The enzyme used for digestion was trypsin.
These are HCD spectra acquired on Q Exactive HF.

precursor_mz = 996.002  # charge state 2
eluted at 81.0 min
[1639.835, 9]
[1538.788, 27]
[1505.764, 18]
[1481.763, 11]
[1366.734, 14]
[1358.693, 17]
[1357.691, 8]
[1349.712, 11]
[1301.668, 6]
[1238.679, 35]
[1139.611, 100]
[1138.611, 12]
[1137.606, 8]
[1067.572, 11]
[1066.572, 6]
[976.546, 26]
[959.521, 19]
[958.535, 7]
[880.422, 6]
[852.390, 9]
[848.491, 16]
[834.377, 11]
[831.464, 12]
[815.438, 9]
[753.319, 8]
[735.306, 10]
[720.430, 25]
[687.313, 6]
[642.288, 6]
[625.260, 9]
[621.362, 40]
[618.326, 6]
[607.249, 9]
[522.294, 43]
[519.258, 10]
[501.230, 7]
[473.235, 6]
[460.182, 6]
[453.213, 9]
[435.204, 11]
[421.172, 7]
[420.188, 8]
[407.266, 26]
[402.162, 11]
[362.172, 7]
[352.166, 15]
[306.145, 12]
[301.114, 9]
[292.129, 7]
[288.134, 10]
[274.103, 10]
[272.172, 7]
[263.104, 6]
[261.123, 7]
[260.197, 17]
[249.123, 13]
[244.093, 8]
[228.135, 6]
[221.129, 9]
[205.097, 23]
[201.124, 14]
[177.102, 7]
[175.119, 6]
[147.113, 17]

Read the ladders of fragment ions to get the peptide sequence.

Precursor m/z 996.002, charge 2+, neutral mass 1989.989 Da.

With water plus a proton (19.018) as the starting point, the y ladder from the C-terminus reads:
y1 147.113: +128.095 = K
y2 260.197: +113.084 = L/I
y3 407.266: +147.069 = F
y4 522.294: +115.028 = D
y5 621.362: +99.068 = V
y6 720.430: +99.068 = V
y7 848.491: +128.061 = Q
y8 976.546: +128.055 = Q
y9 1139.611: +163.065 = Y
y10 1238.679: +99.068 = V
y11 1366.734: +128.055 = Q
y12 1481.763: +115.029 = D
y13 1538.788: +57.025 = G
y14 1639.835: +101.047 = T
The gap from the last y ion to the whole peptide (MH+) is 351.16, which corresponds to a gap that this step does not resolve

b ladder, starting at 1.007 for a proton, read from the N-terminus:
b2 205.097: +204.090 = perhaps F + G (order unknown)
b3 352.166: +147.069 = F
b4 453.213: +101.047 = T
b6 625.260: +172.047 = perhaps D + G (order unknown)
b7 753.319: +128.059 = Q
b8 852.390: +99.071 = V

Reading, N- to C-terminus: [gap 204.090]FTGDQVYQQVVDFLK (unresolved stretches are given as masses). L = Leu or Ile.

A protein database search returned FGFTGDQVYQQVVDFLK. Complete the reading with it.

- FG: calculated 204.090, observed 204.090
Calculated mass 1989.984 Da; observed 1989.989 Da.

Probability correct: 0.99
Ions assigned: y1 = 147.113; a2 = 177.102; b2 = 205.097; internal FT-28 = 221.129; internal QV = 228.135; internal DQ = 244.093; internal FT = 249.123; y2 = 260.197; internal DF = 263.104; internal TGD = 274.103; internal GFT-18 = 288.134; internal YQ = 292.129; internal GDQ = 301.114; internal GFT = 306.145; b3 = 352.166; internal VDF = 362.172; internal TGDQ = 402.162; y3 = 407.266; internal YQQ = 420.188; internal FTGD = 421.172; b4-18 = 435.204; b4 = 453.213; internal QVYQ = 519.258; y4 = 522.294; b6-18 = 607.249; y5 = 621.362; b6 = 625.260; y6 = 720.430; b7-18 = 735.306; b7 = 753.319; y7-17 = 831.464; b8-18 = 834.377; y7 = 848.491; b8 = 852.390; y8-18 = 958.535; y8-17 = 959.521; y8 = 976.546; y9 = 1139.611; y10 = 1238.679; y11-17 = 1349.712; y11 = 1366.734; y12 = 1481.763; y13 = 1538.788; y14 = 1639.835